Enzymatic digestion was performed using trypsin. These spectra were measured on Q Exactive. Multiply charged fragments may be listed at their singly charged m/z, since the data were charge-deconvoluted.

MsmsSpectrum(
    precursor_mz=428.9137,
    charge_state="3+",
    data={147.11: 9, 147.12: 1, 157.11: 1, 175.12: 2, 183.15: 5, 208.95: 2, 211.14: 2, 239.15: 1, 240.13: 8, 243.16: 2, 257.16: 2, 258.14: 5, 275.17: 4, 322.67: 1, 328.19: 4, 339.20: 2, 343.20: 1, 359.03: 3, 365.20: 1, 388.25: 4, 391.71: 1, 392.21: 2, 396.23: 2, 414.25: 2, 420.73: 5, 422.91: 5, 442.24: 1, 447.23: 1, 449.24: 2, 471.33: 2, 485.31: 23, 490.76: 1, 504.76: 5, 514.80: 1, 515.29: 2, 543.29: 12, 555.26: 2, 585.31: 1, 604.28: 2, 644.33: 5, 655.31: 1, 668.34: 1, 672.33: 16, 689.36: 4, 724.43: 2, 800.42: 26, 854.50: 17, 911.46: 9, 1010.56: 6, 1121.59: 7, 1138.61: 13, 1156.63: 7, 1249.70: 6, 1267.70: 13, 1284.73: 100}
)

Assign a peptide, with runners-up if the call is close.
RKEEEKPLQK [very high, 99%]

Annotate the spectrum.
147.11 = y1 | 243.16 = y4²⁺ | 257.16 = y2-H2O | 258.14 = y2-NH3 | 275.17 = y2 | 339.20 = internal PLQ | 388.25 = y3 | 391.71 = b6-H2O²⁺ | 396.23 = b3-H2O | 414.25 = b3 | 422.91 = prec-H2O³⁺ | 449.24 = b7²⁺ | 485.31 = y4 | 515.29 = a4 | 543.29 = b4 | 644.33 = a5 | 672.33 = b5 | 724.43 = y6-H2O | 800.42 = b6 | 1010.56 = b8 | 1121.59 = b9-NH3 | 1138.61 = b9 | 1284.73 = prec